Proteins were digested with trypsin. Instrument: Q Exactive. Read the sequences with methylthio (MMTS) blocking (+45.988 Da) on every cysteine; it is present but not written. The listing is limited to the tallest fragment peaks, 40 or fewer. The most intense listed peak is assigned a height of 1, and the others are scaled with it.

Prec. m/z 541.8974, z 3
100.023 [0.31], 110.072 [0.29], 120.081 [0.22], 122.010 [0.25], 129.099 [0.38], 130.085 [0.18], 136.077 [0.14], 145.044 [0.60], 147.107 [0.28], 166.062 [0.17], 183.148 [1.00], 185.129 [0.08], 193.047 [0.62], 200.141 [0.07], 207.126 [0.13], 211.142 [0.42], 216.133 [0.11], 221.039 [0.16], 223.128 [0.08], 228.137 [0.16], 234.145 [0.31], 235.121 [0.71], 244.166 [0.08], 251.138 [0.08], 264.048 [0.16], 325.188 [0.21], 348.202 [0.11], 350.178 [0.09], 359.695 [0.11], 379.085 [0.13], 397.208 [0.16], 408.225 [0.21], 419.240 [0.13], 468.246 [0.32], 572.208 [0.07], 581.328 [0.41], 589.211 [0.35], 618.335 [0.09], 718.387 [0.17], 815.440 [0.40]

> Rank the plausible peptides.
ACPLNCDPHIAYSK
Chance of being right: 0.99

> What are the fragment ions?
234.15 [y2], 397.21 [y3], 468.25 [y4], 581.33 [y5], 718.39 [y6], 359.70 [y6++], 815.44 [y7], 408.23 [y7++], 221.04 [b2], 130.09 [y1-NH3], 216.13 [y2-H2O], 193.05 [a2], 325.19 [internal-PLN], 348.20 [internal-PHI], 419.24 [internal-PHIA], 589.21 [internal-PLNCD], 110.07 [imm(H)], 136.08 [imm(Y)]

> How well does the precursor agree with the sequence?
The mass error is -0.6 ppm, as the calculated m/z is 541.8977.

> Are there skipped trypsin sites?
No missed sites.